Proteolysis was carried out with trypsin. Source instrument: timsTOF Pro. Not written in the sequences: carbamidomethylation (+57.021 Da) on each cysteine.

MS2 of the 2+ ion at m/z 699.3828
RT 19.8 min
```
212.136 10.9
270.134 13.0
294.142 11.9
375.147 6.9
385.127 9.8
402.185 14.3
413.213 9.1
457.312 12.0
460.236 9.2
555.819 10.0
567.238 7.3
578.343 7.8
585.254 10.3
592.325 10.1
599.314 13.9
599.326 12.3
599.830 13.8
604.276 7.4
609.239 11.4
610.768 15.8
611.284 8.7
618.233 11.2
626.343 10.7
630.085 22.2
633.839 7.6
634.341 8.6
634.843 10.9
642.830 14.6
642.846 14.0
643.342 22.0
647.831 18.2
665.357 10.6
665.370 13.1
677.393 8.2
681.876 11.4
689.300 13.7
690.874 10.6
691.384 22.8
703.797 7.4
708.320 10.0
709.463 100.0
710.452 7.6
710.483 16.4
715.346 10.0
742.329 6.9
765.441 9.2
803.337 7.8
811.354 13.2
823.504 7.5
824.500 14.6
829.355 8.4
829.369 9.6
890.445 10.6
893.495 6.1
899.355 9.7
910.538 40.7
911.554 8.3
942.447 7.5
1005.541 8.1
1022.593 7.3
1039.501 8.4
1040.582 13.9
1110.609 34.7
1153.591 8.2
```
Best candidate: LSSAESNPRPIVK
How sure: 99%
Modifications: none; Chemical formula: C60H104N18O20; Calculated mass: 1396.7674 Da; Mass error: -11.7 ppm; Bond coverage: 8 of 12; Specificity: one end was not made by the enzyme
Fragment matches:
```
212.136 10.9 (unknown)
270.134 13.0 (unknown)
294.142 11.9 (unknown)
375.147 6.9 (internal SSAE)
385.127 9.8 (unknown)
402.185 14.3 (unknown)
413.213 9.1 (unknown)
457.312 12.0 (unknown)
460.236 9.2 (unknown)
555.819 10.0 (y10(2+))
567.238 7.3 (unknown)
578.343 7.8 (unknown)
585.254 10.3 (unknown)
592.325 10.1 (unknown)
599.314 13.9 (unknown)
599.326 12.3 (y11(2+))
599.830 13.8 (y11(2+) M+1)
604.276 7.4 (unknown)
609.239 11.4 (unknown)
610.768 15.8 (unknown)
611.284 8.7 (unknown)
618.233 11.2 (unknown)
626.343 10.7 (unknown)
630.085 22.2 (unknown)
633.839 7.6 (y12-18(2+))
634.341 8.6 (y12-18(2+) M+1)
634.843 10.9 (y12-18(2+) M+2)
642.830 14.6 (unknown)
642.846 14.0 (y12(2+))
643.342 22.0 (unknown)
647.831 18.2 (unknown)
665.357 10.6 (unknown)
665.370 13.1 (unknown)
677.393 8.2 (unknown)
681.876 11.4 (unknown)
689.300 13.7 (b7)
690.874 10.6 (precursor-17(2+))
691.384 22.8 (unknown)
703.797 7.4 (unknown)
708.320 10.0 (unknown)
709.463 100.0 (y6)
710.452 7.6 (unknown)
710.483 16.4 (unknown)
715.346 10.0 (unknown)
742.329 6.9 (unknown)
765.441 9.2 (unknown)
803.337 7.8 (unknown)
811.354 13.2 (unknown)
823.504 7.5 (y7)
824.500 14.6 (unknown)
829.355 8.4 (unknown)
829.369 9.6 (unknown)
890.445 10.6 (unknown)
893.495 6.1 (y8-17)
899.355 9.7 (unknown)
910.538 40.7 (y8)
911.554 8.3 (unknown)
942.447 7.5 (b9)
1005.541 8.1 (unknown)
1022.593 7.3 (unknown)
1039.501 8.4 (b10)
1040.582 13.9 (unknown)
1110.609 34.7 (y10)
1153.591 8.2 (unknown)
```